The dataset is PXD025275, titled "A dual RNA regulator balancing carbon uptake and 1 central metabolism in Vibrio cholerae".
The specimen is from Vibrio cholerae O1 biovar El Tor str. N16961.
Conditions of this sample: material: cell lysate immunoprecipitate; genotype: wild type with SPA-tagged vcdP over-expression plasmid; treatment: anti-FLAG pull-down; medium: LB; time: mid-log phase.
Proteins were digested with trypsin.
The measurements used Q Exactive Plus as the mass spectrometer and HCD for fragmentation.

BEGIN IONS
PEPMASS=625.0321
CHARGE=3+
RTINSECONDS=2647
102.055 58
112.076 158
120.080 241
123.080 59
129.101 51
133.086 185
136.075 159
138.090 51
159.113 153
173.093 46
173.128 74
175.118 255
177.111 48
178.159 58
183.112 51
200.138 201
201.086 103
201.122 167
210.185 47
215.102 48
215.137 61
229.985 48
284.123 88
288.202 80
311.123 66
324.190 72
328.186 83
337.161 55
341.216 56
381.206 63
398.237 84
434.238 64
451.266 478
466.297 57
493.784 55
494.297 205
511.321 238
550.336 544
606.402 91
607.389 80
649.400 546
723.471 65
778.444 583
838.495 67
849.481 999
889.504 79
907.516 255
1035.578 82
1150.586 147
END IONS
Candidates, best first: {"QVIGILVDSVAEVVYLR": 0.99}
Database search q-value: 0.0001
Protein match: Purine-binding chemotaxis protein CheW (VC_2059, Q9KQE1)
Position in protein: 108-124
Taxon: Vibrio cholerae
Precursor neutral mass: 1872.074 Da
Order not fixed by the main ion series: Q1-I3, L6-V7, S9-V10
Assignments: 849.48 -> y7 | 778.44 -> y6 | 649.40 -> y5 | 550.34 -> y4 | 451.27 -> y3 | 175.12 -> y1 | 907.52 -> b9-H2O | 511.32 -> b5 | 494.30 -> b5-NH3 | 200.14 -> a2 | 136.08 -> Imm-Y | 201.09 -> int(AE) | 606.40 -> b6-H2O | 398.24 -> b4 | 328.19 -> int(LVD) | 1035.58 -> y9 | 288.20 -> y2 | 324.19 -> b3-NH3 | 838.50 -> b8 | 723.47 -> b7 | 434.24 -> y3-NH3 | 381.21 -> b4-NH3 | 102.06 -> Imm-E | 341.22 -> b3 | 215.10 -> int(VD) | 173.09 -> int(AE-CO)